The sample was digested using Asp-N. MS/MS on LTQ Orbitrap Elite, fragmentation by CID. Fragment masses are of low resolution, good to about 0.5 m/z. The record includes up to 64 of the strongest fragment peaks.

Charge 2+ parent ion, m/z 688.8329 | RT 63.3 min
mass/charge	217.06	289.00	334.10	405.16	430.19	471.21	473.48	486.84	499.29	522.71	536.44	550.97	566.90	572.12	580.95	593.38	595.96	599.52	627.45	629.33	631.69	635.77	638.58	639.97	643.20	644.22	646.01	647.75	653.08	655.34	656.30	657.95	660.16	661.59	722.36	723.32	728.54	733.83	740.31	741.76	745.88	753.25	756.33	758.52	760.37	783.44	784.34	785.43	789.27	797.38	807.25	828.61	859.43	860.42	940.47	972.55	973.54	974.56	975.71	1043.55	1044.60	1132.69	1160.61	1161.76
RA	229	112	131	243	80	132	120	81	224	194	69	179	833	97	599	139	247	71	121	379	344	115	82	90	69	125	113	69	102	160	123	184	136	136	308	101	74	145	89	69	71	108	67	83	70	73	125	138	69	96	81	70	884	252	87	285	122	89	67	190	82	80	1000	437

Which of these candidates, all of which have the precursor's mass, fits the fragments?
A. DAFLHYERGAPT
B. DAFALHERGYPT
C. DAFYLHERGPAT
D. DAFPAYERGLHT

The answer is B.

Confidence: 99%
Interpreted peaks: 217.06 (y2) | 334.10 (b3) | 405.16 (b4) | 430.19 (y7^2+) | 486.84 (y8^2+) | 499.29 (b9^2+) | 580.95 (b10^2+) | 593.38 (y5) | 595.96 (y10^2+) | 629.33 (b11^2+) | 631.69 (y11^2+) | 655.34 (b6) | 722.36 (y6) | 723.32 (y6 iso1) | 756.33 (a7) | 784.34 (b7) | 859.43 (y7) | 860.42 (y7 iso1) | 940.47 (b8) | 972.55 (y8) | 973.54 (y8 iso1) | 1043.55 (y9) | 1044.60 (y9 iso1) | 1132.69 (a10) | 1160.61 (b10) | 1161.76 (b10 iso1)